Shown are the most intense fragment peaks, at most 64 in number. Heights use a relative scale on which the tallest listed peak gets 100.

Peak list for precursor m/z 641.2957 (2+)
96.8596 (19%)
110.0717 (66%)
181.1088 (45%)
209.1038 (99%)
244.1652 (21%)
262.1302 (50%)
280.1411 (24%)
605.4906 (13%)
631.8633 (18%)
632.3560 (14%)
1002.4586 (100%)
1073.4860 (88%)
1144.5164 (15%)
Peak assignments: 1002.46 is y10 | 1073.49 is y11 | 1144.52 is y12 | 209.10 is b2 | 280.14 is b3 | 262.13 is b3-H2O | 181.11 is a2 | 110.07 is imm. H
Likeliest peptide: HAAPADAAESEGR
Posterior probability: 0.90
PTMs: none
Chemical formula: C51H80N18O21
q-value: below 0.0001
Protein match: TerC family protein (PA1170, Q9I4G7)
Order not fixed by the main ion series: P4-R13

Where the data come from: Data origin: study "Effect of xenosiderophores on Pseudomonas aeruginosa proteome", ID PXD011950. Species sampled: Pseudomonas aeruginosa PAO1. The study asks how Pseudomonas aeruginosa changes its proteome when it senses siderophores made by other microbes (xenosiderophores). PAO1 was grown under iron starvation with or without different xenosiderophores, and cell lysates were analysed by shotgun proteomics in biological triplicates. Sample details: strain: PAO1; material: cell lysate; medium: iron-starvation medium. Enzymatic digestion was performed using trypsin. The mass spectrometer was Q Exactive.